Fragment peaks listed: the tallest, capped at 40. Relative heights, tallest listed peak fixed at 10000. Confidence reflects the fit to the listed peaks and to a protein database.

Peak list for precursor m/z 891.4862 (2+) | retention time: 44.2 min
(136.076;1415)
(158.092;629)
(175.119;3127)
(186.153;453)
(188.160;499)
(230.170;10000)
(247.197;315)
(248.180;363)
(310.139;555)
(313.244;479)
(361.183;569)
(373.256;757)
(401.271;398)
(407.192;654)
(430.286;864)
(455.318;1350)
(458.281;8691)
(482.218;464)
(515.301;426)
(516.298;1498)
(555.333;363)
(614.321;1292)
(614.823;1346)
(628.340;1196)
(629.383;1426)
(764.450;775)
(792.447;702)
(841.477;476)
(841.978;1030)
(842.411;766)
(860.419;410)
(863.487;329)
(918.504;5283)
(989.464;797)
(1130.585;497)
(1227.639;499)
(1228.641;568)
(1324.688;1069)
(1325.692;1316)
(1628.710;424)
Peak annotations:
175.12: y1+
373.26: y3+
918.50: y8+
1130.59: y10+
1227.64: y11+
614.32: y11++
1324.69: y12+
458.28: b1+
555.33: b2+
158.09: y1-NH3+
430.29: a1+
310.14: int PPD
407.19: int PPPD
136.08: imm. Y
230.17: whole tag
614.82: y11++ M+1
1228.64: y11+ M+1
1325.69: y12+ M+1
Candidates:
#1 [TMT6plex]-K[Succinyl]PPPDGPYVEVVR - strong, 90%
Calculated monoisotopic mass: 1780.9562 Da
Cleavages seen: 6 of 12
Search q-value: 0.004
Species: Mus musculus
Neutral mass: 1780.958 Da
Order not shown by the fragments: P4-D5, G6-E10

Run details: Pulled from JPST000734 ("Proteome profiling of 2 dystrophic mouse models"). Organism of origin: Mus musculus. Sample conditions: strain: C57BL/6 background; material: tibialis anterior muscle; health: mixed: healthy and Duchenne muscular dystrophy models; time: 16 weeks of age; multiplexed genotypes: wild type, mdx, mdx52 (3 mice each); fraction: IEF fraction 22. Proteins were digested with trypsin. The spectra come from Q Exactive, and fragmentation was by HCD.